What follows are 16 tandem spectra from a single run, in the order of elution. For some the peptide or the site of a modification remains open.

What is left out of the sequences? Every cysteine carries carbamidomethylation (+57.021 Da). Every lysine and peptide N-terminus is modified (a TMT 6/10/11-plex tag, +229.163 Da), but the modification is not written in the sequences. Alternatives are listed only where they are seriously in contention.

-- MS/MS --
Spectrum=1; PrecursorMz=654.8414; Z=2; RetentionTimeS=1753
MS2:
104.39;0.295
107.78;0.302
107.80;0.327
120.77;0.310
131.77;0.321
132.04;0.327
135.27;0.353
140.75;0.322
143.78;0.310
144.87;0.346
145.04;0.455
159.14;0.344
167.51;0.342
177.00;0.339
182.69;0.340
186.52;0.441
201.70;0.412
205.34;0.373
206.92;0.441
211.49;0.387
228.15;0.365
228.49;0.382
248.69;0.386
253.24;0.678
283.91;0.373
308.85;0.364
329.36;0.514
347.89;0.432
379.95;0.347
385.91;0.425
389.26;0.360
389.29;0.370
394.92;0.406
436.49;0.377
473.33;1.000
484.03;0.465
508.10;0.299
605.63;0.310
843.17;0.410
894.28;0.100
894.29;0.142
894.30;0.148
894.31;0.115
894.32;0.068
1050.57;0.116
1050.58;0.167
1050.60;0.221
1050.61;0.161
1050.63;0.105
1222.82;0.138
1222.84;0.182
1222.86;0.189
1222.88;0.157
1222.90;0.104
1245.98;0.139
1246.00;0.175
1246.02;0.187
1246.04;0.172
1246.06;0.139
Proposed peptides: no confident match

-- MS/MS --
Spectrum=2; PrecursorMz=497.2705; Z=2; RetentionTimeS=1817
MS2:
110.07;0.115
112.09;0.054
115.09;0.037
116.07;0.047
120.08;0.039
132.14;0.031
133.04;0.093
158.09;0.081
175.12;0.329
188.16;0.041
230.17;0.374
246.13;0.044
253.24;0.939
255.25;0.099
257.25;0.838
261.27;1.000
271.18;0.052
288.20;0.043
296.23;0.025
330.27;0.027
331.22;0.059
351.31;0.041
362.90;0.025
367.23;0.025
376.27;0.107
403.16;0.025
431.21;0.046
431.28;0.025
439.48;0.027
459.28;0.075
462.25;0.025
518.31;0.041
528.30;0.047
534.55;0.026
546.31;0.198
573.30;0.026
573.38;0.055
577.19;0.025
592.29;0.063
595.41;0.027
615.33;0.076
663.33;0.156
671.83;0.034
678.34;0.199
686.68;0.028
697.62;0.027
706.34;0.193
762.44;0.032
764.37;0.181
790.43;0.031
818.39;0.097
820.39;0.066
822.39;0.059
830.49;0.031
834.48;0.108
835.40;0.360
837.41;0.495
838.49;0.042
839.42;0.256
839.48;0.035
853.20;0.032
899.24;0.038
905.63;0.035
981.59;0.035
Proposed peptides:
1. TAGSCIR [fairly high, 90%]
Precursor error: -1.2 ppm | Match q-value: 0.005 | Protein: SEC14-like protein 2 (MGAL_10B039695, A0A8B6CWH3) | Organism: Mytilus galloprovincialis
Interpreted peaks:
imm R-NH3 112.09
imm C(cam) 133.04
y1-NH3 158.09
y1 175.12
whole tag 230.17
y2-NH3 271.18
y2 288.20
b1 331.22
y3-NH3 431.21
a3 431.28
b3 459.28
a4 518.31
b4-H2O 528.30
b4 546.31
y5 592.29
y6 663.33
a5 678.34
b5 706.34

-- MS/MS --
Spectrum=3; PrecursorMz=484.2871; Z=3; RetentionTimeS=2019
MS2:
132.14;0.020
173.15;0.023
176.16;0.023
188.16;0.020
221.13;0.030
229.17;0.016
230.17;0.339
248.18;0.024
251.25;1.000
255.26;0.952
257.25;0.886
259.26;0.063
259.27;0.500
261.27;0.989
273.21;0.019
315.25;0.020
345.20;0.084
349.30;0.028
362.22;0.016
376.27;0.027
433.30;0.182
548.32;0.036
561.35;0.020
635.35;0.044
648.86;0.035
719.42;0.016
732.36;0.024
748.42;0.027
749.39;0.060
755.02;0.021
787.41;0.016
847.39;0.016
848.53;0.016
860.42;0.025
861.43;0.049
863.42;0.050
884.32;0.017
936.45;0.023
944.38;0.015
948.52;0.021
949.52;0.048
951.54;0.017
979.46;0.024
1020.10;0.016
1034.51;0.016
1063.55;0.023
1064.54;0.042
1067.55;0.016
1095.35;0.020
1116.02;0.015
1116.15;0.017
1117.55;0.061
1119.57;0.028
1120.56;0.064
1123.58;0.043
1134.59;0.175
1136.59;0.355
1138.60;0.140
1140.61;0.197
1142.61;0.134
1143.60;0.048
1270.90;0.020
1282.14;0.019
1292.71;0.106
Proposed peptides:
1. DKNSDGK [fairly high, 90%]
Precursor error: -0.1 ppm | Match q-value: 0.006
Interpreted peaks:
whole tag 230.17
b1 345.20
y1 376.27
y2 433.30
y3 548.32
y4 635.35
y5 749.39

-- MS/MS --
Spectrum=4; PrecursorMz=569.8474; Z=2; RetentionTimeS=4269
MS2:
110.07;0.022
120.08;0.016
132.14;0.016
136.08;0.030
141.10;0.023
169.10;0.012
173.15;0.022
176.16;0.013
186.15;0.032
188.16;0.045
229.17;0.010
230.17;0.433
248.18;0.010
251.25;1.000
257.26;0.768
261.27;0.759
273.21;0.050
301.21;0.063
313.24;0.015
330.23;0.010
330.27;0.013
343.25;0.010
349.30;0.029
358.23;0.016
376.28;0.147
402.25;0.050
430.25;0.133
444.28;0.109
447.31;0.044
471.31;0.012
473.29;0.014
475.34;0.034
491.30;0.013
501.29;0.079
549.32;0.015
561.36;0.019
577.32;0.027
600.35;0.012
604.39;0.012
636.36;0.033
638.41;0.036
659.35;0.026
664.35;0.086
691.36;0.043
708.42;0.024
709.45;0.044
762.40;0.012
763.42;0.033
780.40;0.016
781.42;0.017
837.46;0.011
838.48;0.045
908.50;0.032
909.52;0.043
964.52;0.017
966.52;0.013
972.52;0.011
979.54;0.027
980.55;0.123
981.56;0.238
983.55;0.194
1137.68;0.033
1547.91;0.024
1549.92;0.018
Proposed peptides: not identified

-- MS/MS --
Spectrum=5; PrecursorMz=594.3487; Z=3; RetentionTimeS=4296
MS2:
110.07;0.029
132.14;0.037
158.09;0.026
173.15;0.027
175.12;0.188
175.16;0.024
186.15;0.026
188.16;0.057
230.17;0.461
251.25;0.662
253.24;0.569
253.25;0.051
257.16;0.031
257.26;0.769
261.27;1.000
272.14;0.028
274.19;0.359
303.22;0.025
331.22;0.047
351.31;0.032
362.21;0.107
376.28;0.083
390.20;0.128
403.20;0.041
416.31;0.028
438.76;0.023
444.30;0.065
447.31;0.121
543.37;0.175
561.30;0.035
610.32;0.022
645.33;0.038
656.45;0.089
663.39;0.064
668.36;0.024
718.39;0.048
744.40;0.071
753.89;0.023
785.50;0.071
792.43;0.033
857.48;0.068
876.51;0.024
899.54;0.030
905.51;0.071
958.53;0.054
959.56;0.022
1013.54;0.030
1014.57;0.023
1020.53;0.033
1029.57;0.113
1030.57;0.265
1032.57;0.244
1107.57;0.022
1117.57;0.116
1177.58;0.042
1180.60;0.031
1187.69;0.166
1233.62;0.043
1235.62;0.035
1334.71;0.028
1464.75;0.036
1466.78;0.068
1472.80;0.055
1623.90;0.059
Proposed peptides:
1. SKSDLETDAK [fairly high, 85%]
Precursor error: +3.1 ppm | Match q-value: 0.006 | Protein: Receptor-interacting serine/threonine-protein kinase 1 (MGAL_10B040088, A0A8B6D6Q9) | Organism: Mytilus galloprovincialis
Interpreted peaks:
whole tag 230.17
y1 376.28
b4^2 438.76
y2 447.31
b2-H2O 656.45
y4 663.39
y5 792.43
b4 876.51
y6 905.51
y7 1020.53
y8 1107.57
b8 1334.71

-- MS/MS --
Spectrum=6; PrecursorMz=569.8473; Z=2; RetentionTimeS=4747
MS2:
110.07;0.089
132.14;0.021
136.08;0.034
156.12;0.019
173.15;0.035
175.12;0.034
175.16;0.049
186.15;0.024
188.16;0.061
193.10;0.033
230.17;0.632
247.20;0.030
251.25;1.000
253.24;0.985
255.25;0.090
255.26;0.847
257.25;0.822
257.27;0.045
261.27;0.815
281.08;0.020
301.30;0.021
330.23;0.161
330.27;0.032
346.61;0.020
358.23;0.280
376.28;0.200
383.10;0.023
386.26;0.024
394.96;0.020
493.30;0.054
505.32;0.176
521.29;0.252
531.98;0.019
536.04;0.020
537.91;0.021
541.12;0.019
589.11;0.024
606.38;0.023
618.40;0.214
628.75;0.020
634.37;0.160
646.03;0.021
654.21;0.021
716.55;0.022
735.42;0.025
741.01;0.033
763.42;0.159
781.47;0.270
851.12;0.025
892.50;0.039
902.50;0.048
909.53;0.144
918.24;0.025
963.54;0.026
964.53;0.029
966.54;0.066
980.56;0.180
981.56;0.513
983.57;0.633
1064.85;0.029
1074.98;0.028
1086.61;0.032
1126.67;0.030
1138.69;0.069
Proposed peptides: unknown

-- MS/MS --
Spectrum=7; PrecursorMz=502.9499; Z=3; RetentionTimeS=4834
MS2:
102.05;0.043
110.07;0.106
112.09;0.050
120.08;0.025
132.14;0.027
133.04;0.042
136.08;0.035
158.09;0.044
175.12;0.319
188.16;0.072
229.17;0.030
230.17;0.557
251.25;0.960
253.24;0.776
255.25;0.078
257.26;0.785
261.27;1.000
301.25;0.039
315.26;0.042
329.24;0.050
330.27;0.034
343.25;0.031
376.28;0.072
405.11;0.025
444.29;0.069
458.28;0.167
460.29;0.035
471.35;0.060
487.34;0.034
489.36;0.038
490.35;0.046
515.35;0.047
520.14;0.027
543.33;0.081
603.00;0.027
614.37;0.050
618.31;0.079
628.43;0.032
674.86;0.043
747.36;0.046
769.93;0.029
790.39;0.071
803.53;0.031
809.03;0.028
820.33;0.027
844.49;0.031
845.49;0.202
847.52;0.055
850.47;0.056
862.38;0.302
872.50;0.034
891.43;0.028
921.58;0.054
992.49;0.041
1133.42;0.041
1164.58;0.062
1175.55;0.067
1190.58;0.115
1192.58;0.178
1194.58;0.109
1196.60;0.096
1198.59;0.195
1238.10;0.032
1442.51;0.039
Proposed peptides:
1. LDCEDLKR [fairly high, 85%]
Precursor error: +0.1 ppm | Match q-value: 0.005 | Protein: Dynein axonemal heavy chain 7 (MGAL_10B016039, A0A8B6FCI2) | Organism: Mytilus galloprovincialis
Interpreted peaks:
imm E 102.05
imm R-NH3 112.09
imm C(cam) 133.04
y1-NH3 158.09
y1 175.12
whole tag 230.17
a1 315.26
b1 343.25
b2 458.28
y2-NH3 515.35
b3 618.31
y3-NH3 628.43
b4 747.36
b5 862.38
y5-NH3 872.50
y7 1164.58

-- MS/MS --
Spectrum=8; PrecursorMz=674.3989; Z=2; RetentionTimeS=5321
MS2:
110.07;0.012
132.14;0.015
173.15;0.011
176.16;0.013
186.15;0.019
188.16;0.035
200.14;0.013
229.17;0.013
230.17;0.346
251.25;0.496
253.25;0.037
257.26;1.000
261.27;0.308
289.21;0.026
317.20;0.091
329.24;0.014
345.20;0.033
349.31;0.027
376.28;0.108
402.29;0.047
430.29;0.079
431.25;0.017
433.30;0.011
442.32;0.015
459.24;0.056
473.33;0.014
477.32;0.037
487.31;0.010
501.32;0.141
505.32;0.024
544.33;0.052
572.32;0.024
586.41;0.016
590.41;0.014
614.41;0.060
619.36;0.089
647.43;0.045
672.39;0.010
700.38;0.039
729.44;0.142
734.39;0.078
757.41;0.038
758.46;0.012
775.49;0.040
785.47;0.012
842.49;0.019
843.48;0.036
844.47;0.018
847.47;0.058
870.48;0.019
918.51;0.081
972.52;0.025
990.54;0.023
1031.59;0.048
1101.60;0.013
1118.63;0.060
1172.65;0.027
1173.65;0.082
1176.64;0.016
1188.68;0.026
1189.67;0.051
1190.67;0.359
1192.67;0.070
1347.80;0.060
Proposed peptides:
1. SLAIDNEK [high, 98%]
Precursor error: +1.6 ppm | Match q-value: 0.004 | Protein: Transglutaminase 1 (MGAL_10B060220, A0A8B6CHR3) | Organism: Mytilus galloprovincialis
Interpreted peaks:
whole tag 230.17
a1 289.21
b1 317.20
y1 376.28
a2 402.29
b2 430.29
a3 473.33
y2-H2O 487.31
b3 501.32
y2 505.32
a4 586.41
b4 614.41
y3 619.36
b5 729.44
y4 734.39
b6 843.48
y5 847.47
y6 918.51
b7 972.52
y7 1031.59
precursor 1347.80

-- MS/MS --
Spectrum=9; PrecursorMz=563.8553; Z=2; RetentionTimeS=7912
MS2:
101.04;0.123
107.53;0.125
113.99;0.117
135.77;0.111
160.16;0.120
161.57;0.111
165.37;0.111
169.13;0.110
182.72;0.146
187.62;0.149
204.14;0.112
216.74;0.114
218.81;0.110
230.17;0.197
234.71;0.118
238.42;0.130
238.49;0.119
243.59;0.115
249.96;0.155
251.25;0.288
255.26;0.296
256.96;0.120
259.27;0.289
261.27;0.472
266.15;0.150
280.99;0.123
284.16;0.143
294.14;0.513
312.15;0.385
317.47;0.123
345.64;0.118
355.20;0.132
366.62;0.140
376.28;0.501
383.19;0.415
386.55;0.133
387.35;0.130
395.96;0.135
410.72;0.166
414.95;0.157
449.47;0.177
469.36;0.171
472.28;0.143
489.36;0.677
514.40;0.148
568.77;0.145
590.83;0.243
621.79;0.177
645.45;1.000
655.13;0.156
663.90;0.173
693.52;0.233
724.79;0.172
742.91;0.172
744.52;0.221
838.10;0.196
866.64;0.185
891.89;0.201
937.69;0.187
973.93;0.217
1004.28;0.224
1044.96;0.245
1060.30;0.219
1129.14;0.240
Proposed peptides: unknown

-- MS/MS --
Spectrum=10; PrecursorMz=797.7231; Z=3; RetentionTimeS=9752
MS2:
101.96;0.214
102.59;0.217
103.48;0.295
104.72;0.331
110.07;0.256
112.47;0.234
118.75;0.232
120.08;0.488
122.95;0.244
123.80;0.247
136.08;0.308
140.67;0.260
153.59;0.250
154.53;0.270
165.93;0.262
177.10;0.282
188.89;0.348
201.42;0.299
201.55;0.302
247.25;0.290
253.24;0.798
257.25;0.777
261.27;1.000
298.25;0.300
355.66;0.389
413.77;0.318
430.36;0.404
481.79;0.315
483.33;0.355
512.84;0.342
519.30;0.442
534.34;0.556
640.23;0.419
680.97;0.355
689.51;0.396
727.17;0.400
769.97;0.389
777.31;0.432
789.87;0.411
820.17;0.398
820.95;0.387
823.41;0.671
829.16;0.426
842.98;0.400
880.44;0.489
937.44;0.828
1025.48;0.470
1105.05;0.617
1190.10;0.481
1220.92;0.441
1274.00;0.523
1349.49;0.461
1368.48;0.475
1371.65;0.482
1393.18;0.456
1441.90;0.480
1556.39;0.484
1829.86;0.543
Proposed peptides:
1. TTEFDNFLDQAGCETGK [low, 40%]
Interpreted peaks:
imm F 120.08
y3 534.34
b5 823.41
y6 880.44
b6 937.44

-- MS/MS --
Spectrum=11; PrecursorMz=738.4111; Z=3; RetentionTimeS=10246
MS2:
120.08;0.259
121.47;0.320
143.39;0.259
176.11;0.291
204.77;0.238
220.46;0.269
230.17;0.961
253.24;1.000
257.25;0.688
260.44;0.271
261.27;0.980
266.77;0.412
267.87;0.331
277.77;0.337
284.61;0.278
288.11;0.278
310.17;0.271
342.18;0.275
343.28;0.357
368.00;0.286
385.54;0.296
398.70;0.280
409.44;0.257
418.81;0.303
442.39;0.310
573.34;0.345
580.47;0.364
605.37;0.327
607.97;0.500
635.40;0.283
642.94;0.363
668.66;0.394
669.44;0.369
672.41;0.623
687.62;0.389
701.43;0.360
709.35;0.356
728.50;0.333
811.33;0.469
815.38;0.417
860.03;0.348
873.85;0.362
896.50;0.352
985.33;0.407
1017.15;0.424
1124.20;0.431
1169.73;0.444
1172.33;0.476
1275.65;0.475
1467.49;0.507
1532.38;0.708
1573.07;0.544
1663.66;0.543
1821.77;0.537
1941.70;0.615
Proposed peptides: unknown

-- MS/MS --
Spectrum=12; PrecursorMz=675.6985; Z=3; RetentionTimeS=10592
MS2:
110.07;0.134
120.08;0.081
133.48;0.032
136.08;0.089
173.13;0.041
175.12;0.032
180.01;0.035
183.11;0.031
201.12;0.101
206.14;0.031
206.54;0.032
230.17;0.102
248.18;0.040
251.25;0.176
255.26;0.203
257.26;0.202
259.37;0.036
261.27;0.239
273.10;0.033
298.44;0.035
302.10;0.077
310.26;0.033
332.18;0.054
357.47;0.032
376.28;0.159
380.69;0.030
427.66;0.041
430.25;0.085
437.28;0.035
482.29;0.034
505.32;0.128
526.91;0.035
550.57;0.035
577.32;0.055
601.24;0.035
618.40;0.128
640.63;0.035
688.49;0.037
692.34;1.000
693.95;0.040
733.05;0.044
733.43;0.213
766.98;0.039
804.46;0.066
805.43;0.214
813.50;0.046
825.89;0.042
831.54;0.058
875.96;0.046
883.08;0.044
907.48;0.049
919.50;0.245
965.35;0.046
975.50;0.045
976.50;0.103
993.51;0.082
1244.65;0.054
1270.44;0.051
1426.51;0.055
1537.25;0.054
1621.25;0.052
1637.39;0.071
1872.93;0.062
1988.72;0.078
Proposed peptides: unassigned

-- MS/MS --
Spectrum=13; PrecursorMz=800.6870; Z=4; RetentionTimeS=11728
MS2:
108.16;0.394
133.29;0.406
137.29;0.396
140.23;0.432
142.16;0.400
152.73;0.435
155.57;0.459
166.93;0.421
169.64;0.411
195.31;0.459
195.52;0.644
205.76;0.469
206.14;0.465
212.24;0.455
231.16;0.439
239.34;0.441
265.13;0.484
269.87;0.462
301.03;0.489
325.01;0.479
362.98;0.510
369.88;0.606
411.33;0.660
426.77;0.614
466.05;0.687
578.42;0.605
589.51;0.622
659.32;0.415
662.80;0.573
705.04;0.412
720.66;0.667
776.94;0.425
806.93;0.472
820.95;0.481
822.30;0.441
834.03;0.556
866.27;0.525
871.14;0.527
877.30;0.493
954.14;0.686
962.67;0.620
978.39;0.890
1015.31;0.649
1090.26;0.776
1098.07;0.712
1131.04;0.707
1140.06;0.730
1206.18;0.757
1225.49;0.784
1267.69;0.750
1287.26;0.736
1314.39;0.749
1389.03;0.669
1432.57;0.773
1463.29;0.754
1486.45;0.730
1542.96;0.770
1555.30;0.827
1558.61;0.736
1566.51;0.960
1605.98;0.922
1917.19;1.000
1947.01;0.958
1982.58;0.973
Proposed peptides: not identified

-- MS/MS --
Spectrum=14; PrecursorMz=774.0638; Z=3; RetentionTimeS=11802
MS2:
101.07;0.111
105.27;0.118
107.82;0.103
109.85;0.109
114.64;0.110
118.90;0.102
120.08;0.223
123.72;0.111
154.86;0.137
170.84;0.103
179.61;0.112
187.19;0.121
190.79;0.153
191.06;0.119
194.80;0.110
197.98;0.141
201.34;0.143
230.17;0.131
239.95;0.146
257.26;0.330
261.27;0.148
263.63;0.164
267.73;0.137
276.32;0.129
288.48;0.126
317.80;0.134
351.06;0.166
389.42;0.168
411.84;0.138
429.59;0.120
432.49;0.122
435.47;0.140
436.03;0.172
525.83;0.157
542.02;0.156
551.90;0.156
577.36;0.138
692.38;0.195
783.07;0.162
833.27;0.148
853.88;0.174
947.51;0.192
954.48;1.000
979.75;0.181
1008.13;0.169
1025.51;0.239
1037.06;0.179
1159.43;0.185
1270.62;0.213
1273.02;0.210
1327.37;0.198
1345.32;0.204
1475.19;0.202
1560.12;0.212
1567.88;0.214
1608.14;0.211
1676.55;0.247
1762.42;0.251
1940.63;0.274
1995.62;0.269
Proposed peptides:
1. ALYDFDAINDDDLSFK [low, 40%]
Interpreted peaks:
imm F 120.08
whole tag 230.17
b3 577.36
b4 692.38
b6 954.48
b7 1025.51

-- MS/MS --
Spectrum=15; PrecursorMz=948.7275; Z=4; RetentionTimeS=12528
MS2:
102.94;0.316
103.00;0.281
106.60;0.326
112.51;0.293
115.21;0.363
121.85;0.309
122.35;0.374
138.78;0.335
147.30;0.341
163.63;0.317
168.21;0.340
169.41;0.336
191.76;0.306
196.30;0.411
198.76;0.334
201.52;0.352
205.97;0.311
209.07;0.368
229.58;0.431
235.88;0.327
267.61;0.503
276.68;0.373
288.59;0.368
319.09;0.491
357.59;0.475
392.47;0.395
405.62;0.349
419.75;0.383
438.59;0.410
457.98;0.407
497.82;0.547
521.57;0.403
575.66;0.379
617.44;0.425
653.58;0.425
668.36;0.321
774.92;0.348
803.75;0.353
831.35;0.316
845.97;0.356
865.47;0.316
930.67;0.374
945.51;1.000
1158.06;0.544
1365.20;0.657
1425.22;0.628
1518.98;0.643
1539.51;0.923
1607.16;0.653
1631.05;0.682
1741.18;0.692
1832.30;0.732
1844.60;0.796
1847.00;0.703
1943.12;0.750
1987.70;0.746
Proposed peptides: none found

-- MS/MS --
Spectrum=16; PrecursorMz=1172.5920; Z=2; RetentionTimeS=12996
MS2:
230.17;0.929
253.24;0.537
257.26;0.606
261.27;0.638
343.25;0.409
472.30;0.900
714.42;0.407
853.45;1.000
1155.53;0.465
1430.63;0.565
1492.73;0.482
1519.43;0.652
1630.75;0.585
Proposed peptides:
1. IEIESLFEGEDFSETLTR [fairly high, 90%]
Precursor error: +0.4 ppm | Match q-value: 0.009
Interpreted peaks:
whole tag 230.17
b1 343.25
b2 472.30
b4 714.42
y7 853.45
y12 1430.63
y14 1630.75

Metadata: Species: Mytilus galloprovincialis. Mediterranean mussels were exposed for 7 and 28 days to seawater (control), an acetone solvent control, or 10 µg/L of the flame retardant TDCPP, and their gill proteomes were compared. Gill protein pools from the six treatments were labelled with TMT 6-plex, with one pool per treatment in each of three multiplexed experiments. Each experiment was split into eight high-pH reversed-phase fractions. Sample conditions: run type: fraction series; material: gills; mixed conditions: control, solvent control (acetone) and TDCPP 10 µg/L at 7 and 28 days; extract: high pH reversed-phase peptide fraction; fraction: fraction 4. The proteins were cleaved with trypsin. Data were collected on LTQ Orbitrap Elite.